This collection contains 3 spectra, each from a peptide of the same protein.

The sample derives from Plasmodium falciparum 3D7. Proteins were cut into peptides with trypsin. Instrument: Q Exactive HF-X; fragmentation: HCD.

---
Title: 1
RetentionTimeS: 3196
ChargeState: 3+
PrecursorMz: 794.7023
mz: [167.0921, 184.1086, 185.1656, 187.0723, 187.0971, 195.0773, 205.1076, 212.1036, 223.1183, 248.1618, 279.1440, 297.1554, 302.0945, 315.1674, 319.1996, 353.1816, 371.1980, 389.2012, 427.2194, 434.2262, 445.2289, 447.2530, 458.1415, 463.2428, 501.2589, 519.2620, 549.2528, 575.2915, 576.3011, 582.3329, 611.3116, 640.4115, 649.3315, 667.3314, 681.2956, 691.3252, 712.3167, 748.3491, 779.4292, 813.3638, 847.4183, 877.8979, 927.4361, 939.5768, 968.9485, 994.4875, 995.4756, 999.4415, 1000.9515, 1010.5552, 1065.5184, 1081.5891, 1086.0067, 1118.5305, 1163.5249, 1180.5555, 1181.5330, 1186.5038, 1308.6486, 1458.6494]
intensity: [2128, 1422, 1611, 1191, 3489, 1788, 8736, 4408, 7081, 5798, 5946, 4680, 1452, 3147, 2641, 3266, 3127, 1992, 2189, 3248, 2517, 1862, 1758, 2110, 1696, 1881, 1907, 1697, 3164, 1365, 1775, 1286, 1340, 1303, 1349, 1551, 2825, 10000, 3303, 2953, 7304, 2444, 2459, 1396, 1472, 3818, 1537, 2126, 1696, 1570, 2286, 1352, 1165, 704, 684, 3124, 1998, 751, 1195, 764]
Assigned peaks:
* 748.3491 = y7
* 847.4183 = y8
* 248.1618 = y2
* 212.1036 = b2
* 994.4875 = y9
* 576.3011 = y5
* 315.1674 = internal KDA
* 1180.5555 = y11
* 927.4361 = y17²⁺
* 877.8979 = y16²⁺
* 1065.5184 = y10
* 447.2530 = y4
* 195.0773 = b2-NH3
* 1000.9515 = y18²⁺
* 691.3252 = y6
* 968.9485 = y18-CH4SO²⁺
* 184.1086 = a2
* 667.3314 = b7-H2O
* 1308.6486 = y12
* 1086.0067 = y20²⁺
* 1163.5249 = y11-NH3
Suggested sequence: NPGIM[Oxidation]VGMEEKDAFVGDEAQTK, 99%

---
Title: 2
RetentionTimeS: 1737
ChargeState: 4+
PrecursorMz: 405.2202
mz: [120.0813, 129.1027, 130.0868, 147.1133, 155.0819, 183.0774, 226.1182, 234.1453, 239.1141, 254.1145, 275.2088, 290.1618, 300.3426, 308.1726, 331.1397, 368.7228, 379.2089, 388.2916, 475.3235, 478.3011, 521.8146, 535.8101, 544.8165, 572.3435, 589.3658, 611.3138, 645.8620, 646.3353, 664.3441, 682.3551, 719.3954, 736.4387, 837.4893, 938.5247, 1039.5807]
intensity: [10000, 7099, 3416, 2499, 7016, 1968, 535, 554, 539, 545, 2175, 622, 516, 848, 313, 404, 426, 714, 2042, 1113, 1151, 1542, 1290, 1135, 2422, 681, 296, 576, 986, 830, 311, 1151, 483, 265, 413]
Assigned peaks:
* 120.0813 = immonium F
* 129.1027 = y1-H2O
* 130.0868 = y1-NH3
* 147.1133 = y1
* 589.3658 = y5
* 275.2088 = y2
* 475.3235 = y4
* 183.0774 = b2-H2O
* 736.4387 = y6
* 572.3435 = y5-NH3
* 308.1726 = internal GIH
* 388.2916 = y3
* 254.1145 = b3-H2O
* 239.1141 = internal HT
* 837.4893 = y7
* 379.2089 = internal AGIH
* 1039.5807 = y9
* 368.7228 = y6²⁺
* 938.5247 = y8
Suggested sequence: EAAGIHTTTFNSIKK, 99%

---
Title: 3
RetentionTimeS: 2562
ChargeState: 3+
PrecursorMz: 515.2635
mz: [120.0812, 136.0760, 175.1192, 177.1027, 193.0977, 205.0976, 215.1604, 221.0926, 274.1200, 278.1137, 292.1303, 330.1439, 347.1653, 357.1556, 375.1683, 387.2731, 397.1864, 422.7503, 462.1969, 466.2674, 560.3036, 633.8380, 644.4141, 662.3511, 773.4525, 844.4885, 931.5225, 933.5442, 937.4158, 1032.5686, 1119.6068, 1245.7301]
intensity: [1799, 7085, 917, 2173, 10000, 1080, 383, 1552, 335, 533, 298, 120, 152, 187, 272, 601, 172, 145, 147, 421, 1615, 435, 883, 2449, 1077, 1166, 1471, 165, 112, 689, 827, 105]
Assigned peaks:
* 193.0977 = a2
* 136.0760 = immonium Y
* 662.3511 = y12²⁺
* 177.1027 = internal GF-CO
* 120.0812 = immonium F
* 560.3036 = y10²⁺
* 221.0926 = b2
* 931.5225 = y8
* 844.4885 = y7
* 205.0976 = internal GF
* 773.4525 = y6
* 175.1192 = y1
* 644.4141 = y5
* 1119.6068 = y10
* 1032.5686 = y9
* 387.2731 = y3
* 278.1137 = b3
* 633.8380 = y11²⁺
* 466.2674 = y8²⁺
* 274.1200 = internal GFS-H2O
* 292.1303 = internal GFS
* 422.7503 = y7²⁺
Suggested sequence: GYGFSTSAEKEIVR, 99%

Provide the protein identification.
Actin-1 (ACT1, Q8I4X0).

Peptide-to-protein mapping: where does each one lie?
NPGIMVGMEEKDAFVGDEAQTK (41-62), GYGFSTSAEKEIVR (198-211), EAAGIHTTTFNSIKK (271-285).

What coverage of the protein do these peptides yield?
The coverage comes to 51 of 376 residues, or 14%.